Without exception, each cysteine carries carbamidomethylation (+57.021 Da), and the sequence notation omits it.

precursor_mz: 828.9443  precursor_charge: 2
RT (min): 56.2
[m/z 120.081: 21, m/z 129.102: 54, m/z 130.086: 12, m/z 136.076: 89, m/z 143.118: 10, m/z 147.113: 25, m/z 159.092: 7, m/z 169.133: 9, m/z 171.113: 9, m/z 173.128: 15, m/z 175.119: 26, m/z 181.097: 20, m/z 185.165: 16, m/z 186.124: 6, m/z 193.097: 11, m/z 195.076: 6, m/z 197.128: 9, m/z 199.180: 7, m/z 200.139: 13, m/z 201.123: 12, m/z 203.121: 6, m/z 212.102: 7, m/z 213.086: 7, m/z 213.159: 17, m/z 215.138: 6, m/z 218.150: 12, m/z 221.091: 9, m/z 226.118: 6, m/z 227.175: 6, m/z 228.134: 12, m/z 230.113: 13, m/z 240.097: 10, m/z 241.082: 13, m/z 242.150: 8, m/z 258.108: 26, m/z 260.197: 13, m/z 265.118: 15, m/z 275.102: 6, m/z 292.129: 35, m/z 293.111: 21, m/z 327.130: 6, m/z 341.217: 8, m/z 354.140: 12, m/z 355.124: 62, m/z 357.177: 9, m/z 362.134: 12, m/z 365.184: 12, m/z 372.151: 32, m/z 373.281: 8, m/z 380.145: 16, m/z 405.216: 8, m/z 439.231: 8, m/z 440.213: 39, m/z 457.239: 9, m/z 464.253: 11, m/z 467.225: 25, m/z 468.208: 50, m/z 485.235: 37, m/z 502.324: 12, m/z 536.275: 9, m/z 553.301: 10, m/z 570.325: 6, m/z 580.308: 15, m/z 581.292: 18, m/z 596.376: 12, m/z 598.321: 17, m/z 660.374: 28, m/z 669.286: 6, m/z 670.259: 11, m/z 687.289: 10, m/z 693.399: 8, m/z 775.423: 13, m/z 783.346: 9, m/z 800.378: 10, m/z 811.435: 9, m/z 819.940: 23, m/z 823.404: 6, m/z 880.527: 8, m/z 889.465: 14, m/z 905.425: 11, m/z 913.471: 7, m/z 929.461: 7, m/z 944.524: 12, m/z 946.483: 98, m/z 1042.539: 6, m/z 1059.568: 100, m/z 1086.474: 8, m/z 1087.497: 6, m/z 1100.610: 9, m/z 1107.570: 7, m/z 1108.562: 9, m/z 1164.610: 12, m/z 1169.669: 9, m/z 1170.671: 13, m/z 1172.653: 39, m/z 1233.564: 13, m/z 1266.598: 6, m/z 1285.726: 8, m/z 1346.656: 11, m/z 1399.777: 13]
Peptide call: QENLIIGNGTDEILK (0.99)
Molecular formula: C71H121N19O26 | Calculated mass: 1655.8730 Da | Precursor error: +0.6 ppm | Bond coverage: 11 of 14 | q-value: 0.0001 | Precursor neutral mass: 1655.874 Da | Residues the ladder does not order: Q1-E2, G9-D11
Matched peaks: y1-H2O = 129.102 | y1-NH3 = 130.086 | IG-CO internal = 143.118 | y1 = 147.113 | IG internal = 171.113 | LI-CO internal = 199.180 | NL-CO internal = 200.139 | LI internal = 227.175 | NL internal = 228.134 | a2 = 230.113 | b2-H2O = 240.097 | b2-NH3 = 241.082 | b2 = 258.108 | y2 = 260.197 | NLI internal = 341.217 | b3-H2O = 354.140 | b3-NH3 = 355.124 | ENL internal = 357.177 | b3 = 372.151 | y3 = 373.281 | a4 = 457.239 | b4-H2O = 467.225 | b4-NH3 = 468.208 | b4 = 485.235 | y4 = 502.324 | a5 = 570.325 | b5-H2O = 580.308 | b5-NH3 = 581.292 | b5 = 598.321 | b6-H2O = 693.399 | y7 = 775.423 | parent-H2O 2+ = 819.940 | y8 = 889.465 | y9-NH3 = 929.461 | y9 = 946.483 | y10-NH3 = 1042.539 | y10 = 1059.568 | y11 = 1172.653 | b12-H2O = 1266.598 | y12 = 1285.726 | y13 = 1399.777
Probably mixed in: YESLGYGNLPVVM[Oxidation]AK [z=2] - y2 = 218.150 | b2 = 293.111 | y3 = 365.184 | b3 = 380.145 | y4 = 464.253 | y6 = 660.374 | y9 = 944.524 | y11 = 1164.610

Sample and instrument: The sample was obtained from Moorella thermoacetica ATCC 39073. Digest: trypsin. Instrument used: Exactive Plus. Fragmentation used: HCD.